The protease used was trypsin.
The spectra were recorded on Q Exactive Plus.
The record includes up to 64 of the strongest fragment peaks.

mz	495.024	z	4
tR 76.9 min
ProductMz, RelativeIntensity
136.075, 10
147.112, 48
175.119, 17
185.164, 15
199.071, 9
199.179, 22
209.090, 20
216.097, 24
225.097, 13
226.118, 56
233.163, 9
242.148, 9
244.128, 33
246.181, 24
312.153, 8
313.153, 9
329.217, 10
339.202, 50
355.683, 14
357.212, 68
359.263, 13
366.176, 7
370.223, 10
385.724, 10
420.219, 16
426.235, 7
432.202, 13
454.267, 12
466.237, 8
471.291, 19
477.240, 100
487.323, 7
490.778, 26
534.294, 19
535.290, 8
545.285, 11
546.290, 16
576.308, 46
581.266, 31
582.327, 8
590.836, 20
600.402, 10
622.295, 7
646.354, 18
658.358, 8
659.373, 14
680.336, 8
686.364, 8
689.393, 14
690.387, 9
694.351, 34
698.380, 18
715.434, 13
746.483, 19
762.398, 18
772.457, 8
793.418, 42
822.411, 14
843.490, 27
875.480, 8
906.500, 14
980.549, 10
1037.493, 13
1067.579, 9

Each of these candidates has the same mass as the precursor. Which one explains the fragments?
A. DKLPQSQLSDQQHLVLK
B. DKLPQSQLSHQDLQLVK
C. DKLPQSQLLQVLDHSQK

Answer: B
Matched ions (b and y): 13 for A, 17 for B and 10 for C.

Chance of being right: 99%
Peak annotations: 357.212: b3; 226.118: b2-H2O; 339.202: b3-H2O; 147.112: y1; 244.128: b2; 843.490: y7; 490.778: y8 2+; 216.097: internal QS; 246.181: y2; 590.836: y10 2+; 534.294: y9 2+; 698.380: y12 2+; 646.354: y11-NH3 2+; 225.097: internal SH; 359.263: y3; 715.434: y6; 454.267: b4; 329.217: a3; 600.402: y5; 980.549: y8; 242.148: internal QL; 1067.579: y9; 680.336: b12-H2O 2+; 466.237: internal QLSH; 582.327: b5; 487.323: y4; 426.235: internal LPQS